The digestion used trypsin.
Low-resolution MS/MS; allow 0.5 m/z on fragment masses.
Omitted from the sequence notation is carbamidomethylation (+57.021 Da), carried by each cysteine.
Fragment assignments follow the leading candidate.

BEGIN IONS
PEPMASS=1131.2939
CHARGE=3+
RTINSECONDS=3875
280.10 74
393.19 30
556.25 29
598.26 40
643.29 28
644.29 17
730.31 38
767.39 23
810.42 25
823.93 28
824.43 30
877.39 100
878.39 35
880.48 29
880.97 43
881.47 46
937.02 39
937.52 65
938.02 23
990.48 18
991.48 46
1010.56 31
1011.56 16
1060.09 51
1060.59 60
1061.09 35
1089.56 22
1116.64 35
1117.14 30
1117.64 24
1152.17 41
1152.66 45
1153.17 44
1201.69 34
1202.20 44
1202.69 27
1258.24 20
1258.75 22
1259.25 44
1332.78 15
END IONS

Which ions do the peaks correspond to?
y(2) +FN at 280.10, y(3) +I at 393.19, y(4) +Y at 556.25, y(5) +S at 643.29, y(6) +S at 730.31, y(7) +F at 877.39, y(8) +L at 990.48, y(9) +V at 1089.56, b(13)^2 at 767.39, b(14)^2 +L at 824.43, b(15)^2 +L at 880.97, b(16)^2 +I at 937.52, b(17)^2 +F at 1010.56, b(18)^2 +V at 1060.59, b(19)^2 +L at 1116.64, b(20)^2 +A at 1152.66, b(21)^2 +V at 1201.69, b(22)^2 +L at 1258.24, y(7) isotope at 878.39

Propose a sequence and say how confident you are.
TVELNRTSLYWGLLLIFVLAVLFSSYIFN 0.99

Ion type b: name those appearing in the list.
b13, b14, b15, b16, b17, b18, b19, b20, b21 and b22.

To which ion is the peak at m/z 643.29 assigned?
It is y(5) at m/z 643.29: the last 5 residues (SYIFN), charge 1+.

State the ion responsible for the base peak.
m/z 877.39 = y(7); the last 7 residues (FSSYIFN), charge 1+.

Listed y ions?
y2, y3, y4, y5, y6, y7, y8 and y9.